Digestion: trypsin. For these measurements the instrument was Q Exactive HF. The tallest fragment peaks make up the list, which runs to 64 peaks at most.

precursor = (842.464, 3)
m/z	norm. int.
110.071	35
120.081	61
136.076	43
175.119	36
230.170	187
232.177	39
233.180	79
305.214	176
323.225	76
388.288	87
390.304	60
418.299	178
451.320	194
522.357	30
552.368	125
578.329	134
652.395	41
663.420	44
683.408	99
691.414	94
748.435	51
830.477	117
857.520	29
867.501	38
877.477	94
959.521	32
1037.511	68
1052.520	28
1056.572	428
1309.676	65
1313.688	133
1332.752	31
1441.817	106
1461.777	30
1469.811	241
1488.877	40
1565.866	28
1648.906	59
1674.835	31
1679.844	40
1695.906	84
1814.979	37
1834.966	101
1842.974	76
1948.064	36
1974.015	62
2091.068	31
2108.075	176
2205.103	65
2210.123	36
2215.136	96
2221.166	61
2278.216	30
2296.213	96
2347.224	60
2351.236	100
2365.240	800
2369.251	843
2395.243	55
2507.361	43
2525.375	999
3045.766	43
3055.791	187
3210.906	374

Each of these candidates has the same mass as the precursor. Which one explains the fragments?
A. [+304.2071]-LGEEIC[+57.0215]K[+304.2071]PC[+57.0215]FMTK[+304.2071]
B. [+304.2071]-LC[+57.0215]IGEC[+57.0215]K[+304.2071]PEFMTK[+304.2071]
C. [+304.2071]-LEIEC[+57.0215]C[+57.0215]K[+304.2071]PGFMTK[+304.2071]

Choose B, [+304.2071]-LC[+57.0215]IGEC[+57.0215]K[+304.2071]PEFMTK[+304.2071].

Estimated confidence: confident, 99%
Ion assignments:
120.081 → F immonium
305.214 → intact tag
390.304 → a1+
418.299 → b1+
451.320 → y1+
552.368 → y2+
578.329 → b2+
663.420 → a3+
683.408 → y3+
691.414 → b3+
748.435 → b4+
830.477 → y4+
877.477 → b5+
959.521 → y5+
1037.511 → b6+
1056.572 → y6+
1441.817 → a7+
1469.811 → b7+
1488.877 → y7+
1648.906 → y8+
1695.906 → b9+
1814.979 → a10+
1834.966 → y10+
1842.974 → b10+
1948.064 → y11+
1974.015 → b11+
2091.068 → y12-NH3+
2108.075 → y12+
2525.375 → p+